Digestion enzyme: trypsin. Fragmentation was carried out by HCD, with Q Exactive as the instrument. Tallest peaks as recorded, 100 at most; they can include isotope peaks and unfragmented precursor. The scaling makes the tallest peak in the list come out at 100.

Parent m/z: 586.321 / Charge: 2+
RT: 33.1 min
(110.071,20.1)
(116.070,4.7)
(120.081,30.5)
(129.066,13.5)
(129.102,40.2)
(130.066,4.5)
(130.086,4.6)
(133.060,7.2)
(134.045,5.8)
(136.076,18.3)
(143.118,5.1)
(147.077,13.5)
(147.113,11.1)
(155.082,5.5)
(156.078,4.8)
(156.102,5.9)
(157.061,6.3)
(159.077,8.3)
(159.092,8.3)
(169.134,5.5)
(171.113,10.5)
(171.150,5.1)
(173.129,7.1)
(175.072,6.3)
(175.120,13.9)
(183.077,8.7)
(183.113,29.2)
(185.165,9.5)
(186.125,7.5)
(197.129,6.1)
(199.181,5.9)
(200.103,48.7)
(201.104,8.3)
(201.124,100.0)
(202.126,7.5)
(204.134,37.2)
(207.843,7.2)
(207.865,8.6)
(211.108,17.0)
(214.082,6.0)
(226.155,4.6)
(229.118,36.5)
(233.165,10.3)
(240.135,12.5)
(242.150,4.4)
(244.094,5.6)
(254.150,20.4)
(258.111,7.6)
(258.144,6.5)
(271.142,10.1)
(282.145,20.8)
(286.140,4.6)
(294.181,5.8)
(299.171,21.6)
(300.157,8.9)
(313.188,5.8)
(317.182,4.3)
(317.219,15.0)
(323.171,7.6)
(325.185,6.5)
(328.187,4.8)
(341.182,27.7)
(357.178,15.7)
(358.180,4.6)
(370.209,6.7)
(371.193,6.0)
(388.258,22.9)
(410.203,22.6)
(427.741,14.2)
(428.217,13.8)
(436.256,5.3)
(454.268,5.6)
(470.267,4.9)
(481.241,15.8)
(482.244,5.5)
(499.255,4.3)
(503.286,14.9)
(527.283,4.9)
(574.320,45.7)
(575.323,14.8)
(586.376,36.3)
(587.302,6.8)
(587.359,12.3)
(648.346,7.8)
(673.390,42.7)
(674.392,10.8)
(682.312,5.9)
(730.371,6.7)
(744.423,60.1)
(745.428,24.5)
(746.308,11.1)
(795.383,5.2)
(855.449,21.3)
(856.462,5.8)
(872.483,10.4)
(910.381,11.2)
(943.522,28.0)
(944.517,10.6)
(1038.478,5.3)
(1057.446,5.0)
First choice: EVAQAVADAIGK
Confidence: 99%
Elemental formula: C50H86N14O18
Monoisotopic mass: 1170.6245 Da
Explained intensity: 60%
Backbone bonds with an ion: 10 of 11
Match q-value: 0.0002
Order not shown by the fragments: E1-V2
Fragment assignments: 147.113 is y1; 204.134 is y2; 317.219 is y3; 388.258 is y4; 503.286 is y5; 574.320 is y6; 673.390 is y7; 744.423 is y8; 872.483 is y9; 943.522 is y10; 229.118 is b2; 300.157 is b3; 428.217 is b4; 499.255 is b5; 129.102 is y1-H2O; 130.086 is y1-NH3; 186.125 is y2-H2O; 855.449 is y9-NH3; 427.741 is y9-H2O^2; 211.108 is b2-H2O; 282.145 is b3-H2O; 410.203 is b4-H2O; 481.241 is b5-H2O; 201.124 is a2; 143.118 is internal VA-CO; 171.113 is internal VA; 200.103 is internal AQ; 242.150 is internal AVA; 258.111 is internal ADA; 271.142 is internal AQA; 286.140 is internal VAD; 299.171 is internal VAQ; 357.178 is internal AVAD; 370.209 is internal VAQA; 371.193 is internal ADAI; 202.126 is a2 isotope; 358.180 is internal AVAD isotope; 482.244 is b5-H2O isotope; 575.323 is y6 isotope; 674.392 is y7 isotope; 745.428 is y8 isotope; 944.517 is y10 isotope